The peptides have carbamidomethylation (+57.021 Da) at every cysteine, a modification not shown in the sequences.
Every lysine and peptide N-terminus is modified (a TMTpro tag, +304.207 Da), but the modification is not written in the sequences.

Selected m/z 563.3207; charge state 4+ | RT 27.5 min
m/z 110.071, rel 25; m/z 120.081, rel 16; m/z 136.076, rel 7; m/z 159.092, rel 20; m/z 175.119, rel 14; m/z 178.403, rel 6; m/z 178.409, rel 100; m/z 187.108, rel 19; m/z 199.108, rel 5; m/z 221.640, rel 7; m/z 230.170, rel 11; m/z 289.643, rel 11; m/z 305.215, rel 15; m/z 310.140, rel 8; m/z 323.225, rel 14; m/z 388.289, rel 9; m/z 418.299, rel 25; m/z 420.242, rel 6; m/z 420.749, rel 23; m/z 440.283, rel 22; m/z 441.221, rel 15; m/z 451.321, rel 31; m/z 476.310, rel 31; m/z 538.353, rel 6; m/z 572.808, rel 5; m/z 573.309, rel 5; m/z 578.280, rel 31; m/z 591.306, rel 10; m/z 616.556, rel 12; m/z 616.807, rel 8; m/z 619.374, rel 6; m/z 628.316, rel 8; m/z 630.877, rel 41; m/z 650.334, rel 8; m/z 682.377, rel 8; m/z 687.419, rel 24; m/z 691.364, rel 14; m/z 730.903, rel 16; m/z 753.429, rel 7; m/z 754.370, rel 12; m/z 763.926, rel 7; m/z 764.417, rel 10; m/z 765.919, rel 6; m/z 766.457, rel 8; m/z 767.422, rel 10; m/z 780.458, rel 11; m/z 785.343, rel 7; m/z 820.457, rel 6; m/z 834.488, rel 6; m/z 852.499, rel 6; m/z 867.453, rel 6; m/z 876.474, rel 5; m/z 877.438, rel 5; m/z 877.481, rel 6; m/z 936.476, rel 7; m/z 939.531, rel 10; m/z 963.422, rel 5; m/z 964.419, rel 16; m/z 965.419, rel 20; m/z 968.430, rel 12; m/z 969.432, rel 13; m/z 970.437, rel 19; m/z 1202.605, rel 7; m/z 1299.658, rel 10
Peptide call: DVKPPDLWIHHER - very high
Mods: only the fixed ones | Elemental formula: C91[13C]14H162N24[15N]4O26 | Theoretical neutral mass: 2249.2566 Da | Precursor error: -1.3 ppm | Matched intensity: 34% | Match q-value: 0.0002 | Source protein: Neogenin (NEO1, Q92859) | Protein positions: 1157-1169 | Species: Homo sapiens | Observed mass: 2249.254 Da
Peak identities:
630.877 b(6)++
578.280 y(4)
476.310 b(3)++
110.071 imm. H
687.419 b(7)++
159.092 imm. W
441.221 y(3)
305.215 cleaved tag
175.119 y(1)
691.364 y(5)
289.643 y(4)++
780.458 b(8)++
1299.658 y(10)
310.140 internal PPD
650.334 y(10)++
1202.605 y(9)
420.242 b(1)
877.438 y(6)

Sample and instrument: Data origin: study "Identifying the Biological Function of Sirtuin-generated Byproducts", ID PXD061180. Organism: Homo sapiens. Enzyme used for proteolysis: trypsin. The mass spectrometer used was Orbitrap Fusion Lumos, with HCD as the fragmentation method.